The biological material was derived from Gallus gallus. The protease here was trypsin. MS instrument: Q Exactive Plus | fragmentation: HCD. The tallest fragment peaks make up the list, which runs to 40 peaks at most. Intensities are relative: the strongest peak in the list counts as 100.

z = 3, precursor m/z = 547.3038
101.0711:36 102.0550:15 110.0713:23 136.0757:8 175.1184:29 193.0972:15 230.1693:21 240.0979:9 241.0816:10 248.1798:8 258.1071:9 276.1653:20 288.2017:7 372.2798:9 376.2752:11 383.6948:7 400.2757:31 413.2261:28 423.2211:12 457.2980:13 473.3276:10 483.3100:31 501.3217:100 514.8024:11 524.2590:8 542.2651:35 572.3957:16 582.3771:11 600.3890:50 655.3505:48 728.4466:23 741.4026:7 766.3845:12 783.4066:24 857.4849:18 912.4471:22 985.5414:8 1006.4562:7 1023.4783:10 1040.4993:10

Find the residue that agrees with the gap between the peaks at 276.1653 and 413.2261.
gap=137.0608; residue=histidine (H); residue mass=137.0589

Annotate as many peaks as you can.
| m/z | ion |
|---|---|
| 175.1184 | y1 +R |
| 276.1653 | y2 +T |
| 413.2261 | y3 +H |
| 542.2651 | y4 +E |
| 655.3505 | y5 +L |
| 783.4066 | y6 +Q |
| 912.4471 | y7 +E |
| 1040.4993 | y8 +Q |
| 400.2757 | b2 +(tmt)-GL |
| 501.3217 | b3 +T |
| 600.3890 | b4 +V |
| 728.4466 | b5 +Q |
| 857.4849 | b6 +E |
| 985.5414 | b7 +Q |
| 524.2590 | y4-H2O |
| 766.3845 | y6-NH3 |
| 383.6948 | y6-NH3++ |
| 1023.4783 | y8-NH3 |
| 483.3100 | b3-H2O |
| 582.3771 | b4-H2O |
| 372.2798 | a2 |
| 473.3276 | a3 |
| 572.3957 | a4 |
| 240.0979 | int(QE-H2O) |
| 258.1071 | int(QE) |
| 101.0711 | immonium Q |
| 102.0550 | immonium E |
| 110.0713 | immonium H |
| 230.1693 | whole tag |

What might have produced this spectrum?
(tmt)-GLTVQEQLEHTR
Estimated probability: 0.99